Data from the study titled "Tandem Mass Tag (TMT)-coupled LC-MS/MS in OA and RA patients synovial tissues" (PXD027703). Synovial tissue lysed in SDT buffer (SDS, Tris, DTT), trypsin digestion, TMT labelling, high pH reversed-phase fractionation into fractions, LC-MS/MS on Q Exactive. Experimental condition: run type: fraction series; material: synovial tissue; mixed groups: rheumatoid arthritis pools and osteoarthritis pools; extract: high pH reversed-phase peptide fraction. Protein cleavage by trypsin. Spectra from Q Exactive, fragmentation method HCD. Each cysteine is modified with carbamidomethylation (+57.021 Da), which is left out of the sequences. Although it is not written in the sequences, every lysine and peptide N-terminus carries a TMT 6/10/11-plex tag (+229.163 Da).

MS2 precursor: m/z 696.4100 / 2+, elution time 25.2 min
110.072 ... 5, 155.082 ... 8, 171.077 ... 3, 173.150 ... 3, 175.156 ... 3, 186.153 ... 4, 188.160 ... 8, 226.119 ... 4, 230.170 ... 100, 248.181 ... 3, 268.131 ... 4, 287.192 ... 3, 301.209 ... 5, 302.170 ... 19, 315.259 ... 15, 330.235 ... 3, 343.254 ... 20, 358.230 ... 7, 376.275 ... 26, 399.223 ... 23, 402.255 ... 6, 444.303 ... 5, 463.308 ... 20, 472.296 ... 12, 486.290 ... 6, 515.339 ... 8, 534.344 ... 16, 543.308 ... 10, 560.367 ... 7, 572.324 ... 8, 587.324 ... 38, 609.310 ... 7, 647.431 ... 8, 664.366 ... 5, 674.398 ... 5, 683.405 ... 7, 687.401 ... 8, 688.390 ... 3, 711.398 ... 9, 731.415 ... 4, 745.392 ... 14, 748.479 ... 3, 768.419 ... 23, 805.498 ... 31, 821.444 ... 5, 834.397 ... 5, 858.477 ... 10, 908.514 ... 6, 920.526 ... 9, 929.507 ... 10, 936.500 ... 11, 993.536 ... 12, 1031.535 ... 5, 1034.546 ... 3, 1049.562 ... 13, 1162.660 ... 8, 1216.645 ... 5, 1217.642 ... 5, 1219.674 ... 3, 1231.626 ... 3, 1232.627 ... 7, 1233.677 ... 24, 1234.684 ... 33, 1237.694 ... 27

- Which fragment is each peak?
  376.275 y1 +K; 463.308 y2 +S; 534.344 y3 +A; 647.431 y4 +L; 748.479 y5 +T; 805.498 y6 +G; 920.526 y7 +D; 1049.562 y8 +E; 343.254 b1 +I; 472.296 b2 +E; 587.324 b3 +D; 745.392 b5 +GT; 858.477 b6 +L; 929.507 b7 +A; 315.259 a1; 444.303 a2; 687.401 precursor-H2O^2; 230.170 intact tag

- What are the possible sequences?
  IEDGTLASK
Chance of being right: 99%

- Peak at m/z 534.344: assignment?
  The signal at m/z 534.344 corresponds to y3, namely the last 3 residues (ASK), charge 1+.